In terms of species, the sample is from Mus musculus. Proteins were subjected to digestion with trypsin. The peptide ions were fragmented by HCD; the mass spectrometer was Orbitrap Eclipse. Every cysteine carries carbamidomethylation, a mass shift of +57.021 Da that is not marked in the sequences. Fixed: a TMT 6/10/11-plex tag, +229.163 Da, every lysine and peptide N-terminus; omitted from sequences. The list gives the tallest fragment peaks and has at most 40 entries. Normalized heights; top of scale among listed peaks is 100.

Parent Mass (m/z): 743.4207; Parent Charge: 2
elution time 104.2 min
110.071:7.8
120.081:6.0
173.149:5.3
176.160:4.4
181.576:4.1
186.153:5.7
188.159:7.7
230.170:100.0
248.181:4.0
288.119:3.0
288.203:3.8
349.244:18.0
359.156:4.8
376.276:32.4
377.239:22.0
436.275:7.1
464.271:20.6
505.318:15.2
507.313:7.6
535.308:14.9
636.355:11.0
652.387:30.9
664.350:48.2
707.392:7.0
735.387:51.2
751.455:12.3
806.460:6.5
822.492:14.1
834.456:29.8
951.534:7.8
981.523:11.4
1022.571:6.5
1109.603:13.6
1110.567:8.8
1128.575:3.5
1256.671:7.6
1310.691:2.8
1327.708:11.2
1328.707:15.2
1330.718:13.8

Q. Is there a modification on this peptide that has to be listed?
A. The answer is no.

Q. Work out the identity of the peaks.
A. 376.276 = y1+ +K; 505.318 = y2+ +E; 652.387 = y3+ +F; 751.455 = y4+ +V; 822.492 = y5+ +A; 951.534 = y6+ +E; 1022.571 = y7+ +A; 1109.603 = y8+ +S; 377.239 = b1+ +F; 464.271 = b2+ +S; 535.308 = b3+ +A; 664.350 = b4+ +E; 735.387 = b5+ +A; 834.456 = b6+ +V; 981.523 = b7+ +F; 1110.567 = b8+ +E; 349.244 = a1+; 436.275 = a2+; 507.313 = a3+; 636.355 = a4+; 707.392 = a5+; 806.460 = a6+; 288.119 = int SAE; 359.156 = int SAEA; 120.081 = imm(F); 230.170 = whole tag

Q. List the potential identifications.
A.
- FSAEAVFEK, probability 0.99

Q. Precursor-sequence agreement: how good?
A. From the calculated m/z, 743.4213, an error of -0.8 ppm follows.

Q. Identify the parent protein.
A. Exopolyphosphatase PRUNE1 (Prune1, Q8BIW1), residues 429 to 437.